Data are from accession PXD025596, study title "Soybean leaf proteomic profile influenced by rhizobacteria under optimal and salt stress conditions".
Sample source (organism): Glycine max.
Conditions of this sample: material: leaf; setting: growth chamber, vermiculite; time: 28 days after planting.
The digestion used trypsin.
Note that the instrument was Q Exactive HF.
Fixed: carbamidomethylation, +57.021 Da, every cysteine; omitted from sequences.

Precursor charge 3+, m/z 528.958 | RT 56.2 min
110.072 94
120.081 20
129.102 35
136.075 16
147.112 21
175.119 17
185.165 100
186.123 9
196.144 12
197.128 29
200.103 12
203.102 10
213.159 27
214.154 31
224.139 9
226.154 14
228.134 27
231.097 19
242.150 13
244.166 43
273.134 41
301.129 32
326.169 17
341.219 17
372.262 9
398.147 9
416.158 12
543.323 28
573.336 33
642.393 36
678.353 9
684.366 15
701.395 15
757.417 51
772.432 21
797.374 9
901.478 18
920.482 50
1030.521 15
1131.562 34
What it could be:
#1 IVQLTEEAQSNKPK [firm]
Chemical formula: C68H117N19O24; Calculated mass: 1583.8519 Da; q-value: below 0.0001; Stretches of unproven order: I1-V2, S10-N11
Peak annotations:
- 129.10: y1-H2O
- 147.11: y1
- 185.17: a2
- 213.16: b2
- 226.15: y2-H2O
- 244.17: y2
- 341.22: b3
- 372.26: y3
- 573.34: y5
- 678.35: y12-NH3 2+
- 684.37: y6-NH3
- 701.40: y6
- 772.43: y7
- 901.48: y8
- 1030.52: y9
- 1131.56: y10
Likely interfering peptide: HYDVPISAR, charge 2, m/z 529.28; its peaks: y1 175.12, b2 301.13, b3 416.16, y5 543.32, y6 642.39, y7 757.42, y8 920.48